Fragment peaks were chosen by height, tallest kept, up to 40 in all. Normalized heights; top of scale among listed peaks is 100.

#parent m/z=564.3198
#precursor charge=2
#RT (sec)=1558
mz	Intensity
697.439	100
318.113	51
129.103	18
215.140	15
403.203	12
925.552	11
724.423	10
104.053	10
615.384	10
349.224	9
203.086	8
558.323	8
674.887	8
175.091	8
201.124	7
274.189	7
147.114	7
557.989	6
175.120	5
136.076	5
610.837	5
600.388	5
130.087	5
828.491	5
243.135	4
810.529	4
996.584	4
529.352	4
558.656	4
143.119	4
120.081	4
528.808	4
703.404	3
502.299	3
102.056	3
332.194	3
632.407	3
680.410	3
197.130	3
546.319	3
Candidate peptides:
1. MADIPAGALIR	high, 99%
Modified residues: none; Theoretical neutral mass: 1126.6169 Da; Observed mass: 1126.625 Da; Residues the ladder does not order: G7-I10
Identified fragments: y7 (697.439), b3 (318.113), y9 (925.552), imm M (104.053), y7 2+ (349.224), b2 (203.086), a2 (175.091), y1 (175.120), y6 (600.388), y8 (810.529), y10 (996.584), y5 (529.352), y7-NH3 (680.410)

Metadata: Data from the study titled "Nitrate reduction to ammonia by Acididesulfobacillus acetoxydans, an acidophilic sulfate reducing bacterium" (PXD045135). Sample organism: Acididesulfobacillus acetoxydans. The sample: strain: DSM 29876; material: cells; medium: anoxic basal medium with glycerol and yeast extract; time: mid-exponential phase; treatment: nitrate as electron acceptor (20 mM nitrate). Cleavage enzyme: trypsin. MS2 spectra: HCD, acquired on Orbitrap Exploris 480.